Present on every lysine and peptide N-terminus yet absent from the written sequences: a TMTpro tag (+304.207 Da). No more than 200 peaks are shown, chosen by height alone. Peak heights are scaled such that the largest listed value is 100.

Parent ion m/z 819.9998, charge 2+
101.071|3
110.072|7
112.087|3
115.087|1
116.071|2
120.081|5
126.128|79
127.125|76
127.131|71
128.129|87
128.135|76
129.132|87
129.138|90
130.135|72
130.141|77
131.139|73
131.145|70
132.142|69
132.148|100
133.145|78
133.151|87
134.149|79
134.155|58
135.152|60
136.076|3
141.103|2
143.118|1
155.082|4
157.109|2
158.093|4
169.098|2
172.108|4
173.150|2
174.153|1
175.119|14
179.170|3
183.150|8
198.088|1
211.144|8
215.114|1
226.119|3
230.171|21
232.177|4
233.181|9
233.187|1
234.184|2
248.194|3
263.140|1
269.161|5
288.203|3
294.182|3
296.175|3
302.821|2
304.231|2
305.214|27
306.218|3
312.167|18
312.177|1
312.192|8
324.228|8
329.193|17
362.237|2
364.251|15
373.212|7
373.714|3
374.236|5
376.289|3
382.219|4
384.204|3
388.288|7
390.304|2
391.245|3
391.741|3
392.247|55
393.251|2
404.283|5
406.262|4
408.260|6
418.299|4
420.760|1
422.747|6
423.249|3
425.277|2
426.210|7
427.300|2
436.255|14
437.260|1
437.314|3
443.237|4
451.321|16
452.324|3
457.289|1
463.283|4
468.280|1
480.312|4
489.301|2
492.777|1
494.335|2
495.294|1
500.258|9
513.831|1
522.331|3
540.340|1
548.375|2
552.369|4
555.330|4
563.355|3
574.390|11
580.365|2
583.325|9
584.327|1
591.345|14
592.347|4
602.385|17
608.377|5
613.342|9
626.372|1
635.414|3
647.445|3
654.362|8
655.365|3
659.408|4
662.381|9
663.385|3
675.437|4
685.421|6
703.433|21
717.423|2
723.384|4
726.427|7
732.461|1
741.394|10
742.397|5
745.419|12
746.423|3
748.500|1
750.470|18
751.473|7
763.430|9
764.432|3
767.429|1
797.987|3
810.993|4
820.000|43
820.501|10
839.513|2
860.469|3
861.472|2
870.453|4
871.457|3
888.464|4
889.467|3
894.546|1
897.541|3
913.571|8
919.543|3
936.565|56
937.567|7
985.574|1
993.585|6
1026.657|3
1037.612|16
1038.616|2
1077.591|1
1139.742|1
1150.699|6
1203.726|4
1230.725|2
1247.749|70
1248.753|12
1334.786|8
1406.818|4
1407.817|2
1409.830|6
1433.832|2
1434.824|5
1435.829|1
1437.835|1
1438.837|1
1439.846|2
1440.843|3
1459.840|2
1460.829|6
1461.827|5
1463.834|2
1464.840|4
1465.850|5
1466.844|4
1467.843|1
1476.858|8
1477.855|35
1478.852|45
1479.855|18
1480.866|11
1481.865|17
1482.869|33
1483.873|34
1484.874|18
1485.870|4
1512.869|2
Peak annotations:
ion	m/z
y1 +R	175.119
y3 +PG	329.193
y4 +N	443.237
y5 +G	500.258
y6 +L	613.342
y7 +L	726.427
y8 +I	839.513
y9 +P	936.565
y10 +T	1037.612
y11 +L	1150.699
y12 +P	1247.749
b1 +S	392.247
b2 +P	489.301
b3 +L	602.385
b4 +T	703.433
b6 +PI	913.571
b7 +L	1026.657
b8 +L	1139.742
y1-H2O	157.109
y1-NH3	158.093
y2-NH3	215.114
y3-NH3	312.167
y4-NH3	426.210
y9-NH3	919.543
y12-NH3	1230.725
b4-H2O	685.421
a1	364.251
a3	574.390
a4	675.437
parent-H2O^2	810.993
parent^2	820.000
PLT-H2O internal	294.182
PLT internal	312.192
PIL internal	324.228
LTPI internal	425.277
PILL internal	437.314
PILLG internal	494.335
PLTPI internal	522.331
PILLGN internal	608.377
PLTPIL internal	635.414
immonium R-NH3	112.087
intact tag	305.214
tag reporter	126.128
tag reporter	127.125
tag reporter	127.131
tag reporter	128.129
tag reporter	128.135
tag reporter	129.132
tag reporter	129.138
tag reporter	130.135
tag reporter	130.141
tag reporter	131.139
tag reporter	131.145
tag reporter	132.142
tag reporter	132.148
tag reporter	133.145
tag reporter	133.151
tag reporter	134.149
tag reporter	134.155
tag reporter	135.152
intact tag M+1	306.218
b1 M+1	393.251
parent^2 M+1	820.501
y9 M+1	937.567
y10 M+1	1038.616
y12 M+1	1248.753
Peptide: SPLTPILLGNPGR
Conf.: firm
Modified residues: only the fixed ones | Formula: C68[13C]7H128N18[15N]2O20 | Error: +3.7 ppm | Bond coverage: 11 of 12 | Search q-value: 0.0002 | From protein: 11-beta-hydroxysteroid dehydrogenase 1 (Hsd11b1, P50172) | Neutral mass: 1637.985 Da
Probably mixed in: MFASFPTTK (2+, m/z 819.47): y1 451.321, y2 552.369, b2 583.325, b3 654.362, b4 741.394, y4 750.470, b5 888.464, y5 897.541

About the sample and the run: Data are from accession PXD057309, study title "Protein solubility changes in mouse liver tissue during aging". Sample organism: Mus musculus. Conditions of this sample: run type: fraction series; material: liver; fraction: 15. Digestion of the proteins employed trypsin. MS instrument: Orbitrap Exploris 480 | fragmentation: HCD.